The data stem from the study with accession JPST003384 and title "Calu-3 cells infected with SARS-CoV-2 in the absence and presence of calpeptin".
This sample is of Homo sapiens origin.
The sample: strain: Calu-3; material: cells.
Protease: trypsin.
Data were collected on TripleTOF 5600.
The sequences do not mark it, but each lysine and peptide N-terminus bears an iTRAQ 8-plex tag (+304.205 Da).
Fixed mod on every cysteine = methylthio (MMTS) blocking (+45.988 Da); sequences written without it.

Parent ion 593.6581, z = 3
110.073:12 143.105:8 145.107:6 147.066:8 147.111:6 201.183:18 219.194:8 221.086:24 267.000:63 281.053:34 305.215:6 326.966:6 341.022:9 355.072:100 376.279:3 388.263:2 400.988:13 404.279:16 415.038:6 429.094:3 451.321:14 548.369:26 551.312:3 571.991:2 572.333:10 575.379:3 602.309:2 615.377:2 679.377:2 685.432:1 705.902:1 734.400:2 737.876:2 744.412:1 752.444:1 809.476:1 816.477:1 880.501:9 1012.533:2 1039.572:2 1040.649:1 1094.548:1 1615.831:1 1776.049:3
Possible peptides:
1. VM[Oxidation]QEQGTHPK	0.99
Elemental formula: C62[13C]14H127N21[15N]2O23S; Calculated monoisotopic mass: 1777.9606 Da; Explained intensity: 22%; Bond coverage: 6 of 9; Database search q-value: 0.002; Protein match: Myosin-9 (MYH9, P35579); Position in protein: 546-555; Neutral mass: 1777.952 Da; Order taken from the database: E4-T7
Identified fragments:
imm H 110.073
cleaved tag 305.215
a1 376.279
b1 404.279
y1 451.321
y2 548.369
b2 551.312
precursor-CH4SO^3 572.333
b3-CH4SO 615.377
b3 679.377
y3 685.432
b7 1094.548